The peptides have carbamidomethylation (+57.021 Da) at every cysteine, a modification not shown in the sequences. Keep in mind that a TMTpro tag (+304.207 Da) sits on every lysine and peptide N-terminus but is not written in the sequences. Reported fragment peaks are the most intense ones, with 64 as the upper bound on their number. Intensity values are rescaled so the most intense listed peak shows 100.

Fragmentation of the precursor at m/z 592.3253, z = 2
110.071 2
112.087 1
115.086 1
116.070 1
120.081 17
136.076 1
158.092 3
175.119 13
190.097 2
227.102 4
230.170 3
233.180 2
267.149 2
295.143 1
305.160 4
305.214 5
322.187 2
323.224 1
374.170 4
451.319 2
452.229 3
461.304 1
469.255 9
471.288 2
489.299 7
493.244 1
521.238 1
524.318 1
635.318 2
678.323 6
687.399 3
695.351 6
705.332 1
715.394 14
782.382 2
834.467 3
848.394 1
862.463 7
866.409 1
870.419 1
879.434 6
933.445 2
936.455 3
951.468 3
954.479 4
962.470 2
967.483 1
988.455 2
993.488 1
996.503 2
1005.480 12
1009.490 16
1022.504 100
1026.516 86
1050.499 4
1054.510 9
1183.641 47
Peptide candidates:
- PSPEFFR (confident, 99%)
Modifications: only the fixed ones; Monoisotopic mass: 1182.6358 Da; Precursor mass error: +0.2 ppm; Explained intensity: 36%; Cleavages seen: 5 of 6; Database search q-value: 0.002; Precursor neutral mass: 1182.636 Da; Order not shown by the fragments: P3-E4
Ions assigned: 1183.641 parent+, 120.081 imm. F, 715.394 b4+, 175.119 y1+, 469.255 y3+, 489.299 b2+, 862.463 b5+, 695.351 y5+, 678.323 y5-NH3+, 305.214 tag ion, 305.160 y2-NH3+, 374.170 internal-PEF, 834.467 a5+, 158.092 y1-NH3+, 452.229 y3-NH3+, 687.399 a4+, 782.382 y6+, 322.187 y2+, 471.288 b2-H2O+, 112.087 imm. R-NH3, 461.304 a2+, 521.238 internal-PEFF

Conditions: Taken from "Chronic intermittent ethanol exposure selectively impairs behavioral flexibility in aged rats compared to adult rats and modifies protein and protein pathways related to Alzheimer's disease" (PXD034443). Sample organism: Rattus norvegicus. Sample details: material: hippocampus; time: aged (70 weeks old at start); tmt mix: ethanol gavage and water gavage rats; fraction: 17. The proteins were cleaved with trypsin. Data acquired on Q Exactive HF.